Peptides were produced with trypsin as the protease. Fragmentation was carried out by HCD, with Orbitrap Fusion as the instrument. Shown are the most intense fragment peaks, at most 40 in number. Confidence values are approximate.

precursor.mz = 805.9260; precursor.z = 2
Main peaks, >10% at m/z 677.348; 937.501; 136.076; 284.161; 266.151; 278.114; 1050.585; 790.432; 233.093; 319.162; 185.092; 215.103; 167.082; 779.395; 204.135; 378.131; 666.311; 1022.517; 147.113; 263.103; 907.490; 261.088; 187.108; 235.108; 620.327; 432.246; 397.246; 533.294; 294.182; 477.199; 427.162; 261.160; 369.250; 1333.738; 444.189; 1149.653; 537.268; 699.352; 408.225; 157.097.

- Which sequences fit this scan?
  - YNPSVIFLGSTIN[+0.9840]GK [high]
- YNPSVIFLGSTLN[+0.9840]GK [very low]
I/L variants: identical fragment masses.

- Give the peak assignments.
  136.076 is imm Y, 147.113 is y1, 157.097 is PS-CO internal, 167.082 is PS-H2O internal, 185.092 is PS internal, 187.108 is y2-NH3, 204.135 is y2, 261.088 is b2-NH3, 261.160 is IF internal, 266.151 is PSV-H2O internal, 278.114 is b2, 284.161 is PSV internal, 319.162 is y3, 397.246 is PSVI internal, 432.246 is y4, 444.189 is b4-H2O, 533.294 is y5, 620.327 is y6, 677.348 is y7, 790.432 is y8, 937.501 is y9, 1050.585 is y10, 1149.653 is y11, 1333.738 is y13

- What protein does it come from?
  Electron transfer flavoprotein subunit alpha/FixB family protein (CJ209_05905, A0A2N6TJ85), residues 86 to 100 (shared; other genes: 3).